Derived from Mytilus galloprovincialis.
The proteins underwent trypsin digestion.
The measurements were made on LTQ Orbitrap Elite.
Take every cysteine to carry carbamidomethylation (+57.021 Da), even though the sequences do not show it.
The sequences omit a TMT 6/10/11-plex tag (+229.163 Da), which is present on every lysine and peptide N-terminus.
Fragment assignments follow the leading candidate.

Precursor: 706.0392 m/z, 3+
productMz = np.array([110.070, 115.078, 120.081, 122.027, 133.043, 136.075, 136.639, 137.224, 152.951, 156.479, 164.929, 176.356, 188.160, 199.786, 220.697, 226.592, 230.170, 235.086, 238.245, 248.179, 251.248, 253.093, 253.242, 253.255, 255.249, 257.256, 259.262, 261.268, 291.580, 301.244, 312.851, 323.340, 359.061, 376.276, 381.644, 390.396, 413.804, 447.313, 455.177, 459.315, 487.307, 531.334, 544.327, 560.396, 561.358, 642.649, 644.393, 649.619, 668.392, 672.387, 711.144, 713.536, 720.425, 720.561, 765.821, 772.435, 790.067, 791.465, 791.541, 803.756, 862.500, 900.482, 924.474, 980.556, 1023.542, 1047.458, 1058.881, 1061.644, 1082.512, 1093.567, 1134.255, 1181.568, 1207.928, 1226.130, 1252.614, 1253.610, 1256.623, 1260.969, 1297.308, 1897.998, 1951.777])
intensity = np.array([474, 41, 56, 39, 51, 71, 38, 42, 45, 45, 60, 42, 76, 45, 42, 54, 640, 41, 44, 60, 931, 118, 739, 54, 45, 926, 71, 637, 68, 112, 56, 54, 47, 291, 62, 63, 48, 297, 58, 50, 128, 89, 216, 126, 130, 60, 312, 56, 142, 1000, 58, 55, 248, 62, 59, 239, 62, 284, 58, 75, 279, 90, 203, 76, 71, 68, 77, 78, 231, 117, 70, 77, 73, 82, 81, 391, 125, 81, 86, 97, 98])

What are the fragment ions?
ion	m/z
y1	376.276
y2	447.313
y3	560.396
y4	720.425
y5	791.465
y6	862.500
y8	1093.567
b3	487.307
b4	544.327
b5	672.387
b7	924.474
b8	1023.542
a3	459.315
a5	644.393
imm(H)	110.070
imm(C(cam))	133.043
intact tag	230.170

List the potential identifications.
1. SGIGQHDVACAACLAK (99%)

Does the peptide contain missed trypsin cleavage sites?
None.

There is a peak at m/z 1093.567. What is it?
m/z 1093.567 corresponds to y8, i.e. the last 8 residues (ACAACLAK), charge 1+.

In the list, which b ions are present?
b3, b4, b5, b7 and b8.

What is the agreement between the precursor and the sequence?
The error is -0.6 ppm, given a calculated m/z of 706.0396.